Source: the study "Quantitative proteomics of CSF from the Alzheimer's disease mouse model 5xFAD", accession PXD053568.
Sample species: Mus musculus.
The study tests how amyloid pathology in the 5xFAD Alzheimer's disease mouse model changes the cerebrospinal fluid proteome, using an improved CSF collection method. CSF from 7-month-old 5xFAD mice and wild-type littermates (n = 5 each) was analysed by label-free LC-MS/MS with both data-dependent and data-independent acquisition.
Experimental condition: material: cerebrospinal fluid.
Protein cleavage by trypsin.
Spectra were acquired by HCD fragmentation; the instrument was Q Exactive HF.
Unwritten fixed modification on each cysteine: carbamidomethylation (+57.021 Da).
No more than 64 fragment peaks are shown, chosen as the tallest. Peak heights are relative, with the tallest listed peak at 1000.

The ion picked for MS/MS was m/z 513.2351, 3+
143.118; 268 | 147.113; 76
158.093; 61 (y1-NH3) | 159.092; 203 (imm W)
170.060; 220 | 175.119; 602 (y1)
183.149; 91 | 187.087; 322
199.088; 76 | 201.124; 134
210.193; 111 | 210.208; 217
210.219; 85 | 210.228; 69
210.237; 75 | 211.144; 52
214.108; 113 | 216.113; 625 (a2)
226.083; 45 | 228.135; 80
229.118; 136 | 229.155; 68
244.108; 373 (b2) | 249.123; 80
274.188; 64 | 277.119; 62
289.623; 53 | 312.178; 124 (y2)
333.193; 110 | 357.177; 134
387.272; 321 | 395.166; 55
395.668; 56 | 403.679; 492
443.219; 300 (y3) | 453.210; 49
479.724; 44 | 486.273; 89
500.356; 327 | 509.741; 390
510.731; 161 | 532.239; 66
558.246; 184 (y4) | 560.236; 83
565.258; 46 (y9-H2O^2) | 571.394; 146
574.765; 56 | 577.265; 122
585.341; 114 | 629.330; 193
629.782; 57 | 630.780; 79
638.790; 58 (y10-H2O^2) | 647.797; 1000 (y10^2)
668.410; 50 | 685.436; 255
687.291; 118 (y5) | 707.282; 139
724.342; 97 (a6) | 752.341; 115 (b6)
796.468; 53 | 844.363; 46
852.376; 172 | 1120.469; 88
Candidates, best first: {"GWFEPIVEDMHR with a sodium ion in place of a proton (+21.982 Da) (unlocalised)": 0.90}
Protein match: Apolipoprotein E (Apoe, P08226) | Taxon: Mus musculus | Observed mass: 1536.683 Da